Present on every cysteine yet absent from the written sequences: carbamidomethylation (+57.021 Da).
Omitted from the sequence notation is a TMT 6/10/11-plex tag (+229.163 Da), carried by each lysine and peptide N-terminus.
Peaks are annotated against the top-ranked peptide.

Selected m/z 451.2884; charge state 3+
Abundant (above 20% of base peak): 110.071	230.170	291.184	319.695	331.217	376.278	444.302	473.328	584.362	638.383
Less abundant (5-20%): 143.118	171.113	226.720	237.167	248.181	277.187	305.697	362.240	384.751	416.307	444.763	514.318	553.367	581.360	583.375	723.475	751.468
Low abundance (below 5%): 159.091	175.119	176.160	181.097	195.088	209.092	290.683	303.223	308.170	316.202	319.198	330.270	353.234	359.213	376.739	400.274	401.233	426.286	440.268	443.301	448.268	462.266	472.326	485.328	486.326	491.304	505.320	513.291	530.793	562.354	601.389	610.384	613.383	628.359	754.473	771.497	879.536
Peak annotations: 376.278: y1+, 473.328: y2+, 237.167: y2++, 601.389: y3+, 771.497: y5+, 331.217: b1+, 444.302: b2+, 581.360: b3+, 291.184: b3++, 638.383: b4+, 319.695: b4++, 751.468: b5+, 879.536: b6+, 440.268: b6++, 583.375: y3-H2O+, 584.362: y3-NH3+, 754.473: y5-NH3+, 426.286: b2-H2O+, 303.223: a1+, 416.307: a2+, 553.367: a3+, 610.384: a4+, 723.475: a5+, 143.118: int(GL-CO), 171.113: int(GL), 195.088: int(HG), 308.170: int(LHG), 110.071: imm H, 230.170: intact tag
Interpretation: TLHGLQPK - 0.90
Modified residues: only the fixed ones | Formula: C56[13C]8H108N14[15N]2O15 | Calculated mass: 1350.8389 Da | Error: +3.3 ppm | Intensity explained: 82% | Bond coverage: 7 of 7 | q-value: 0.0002 | Neutral mass: 1350.843 Da | Residues whose order the peaks leave open: none

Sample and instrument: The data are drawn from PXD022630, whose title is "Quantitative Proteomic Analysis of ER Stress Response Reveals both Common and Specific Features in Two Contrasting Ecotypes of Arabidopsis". organism=Arabidopsis thaliana. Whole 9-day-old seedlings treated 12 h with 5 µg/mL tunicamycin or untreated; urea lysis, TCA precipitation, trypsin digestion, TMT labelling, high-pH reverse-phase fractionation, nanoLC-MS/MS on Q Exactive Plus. Recorded for this sample: material: whole seedlings. Digestion of the proteins employed trypsin. MS/MS fragmentation: HCD.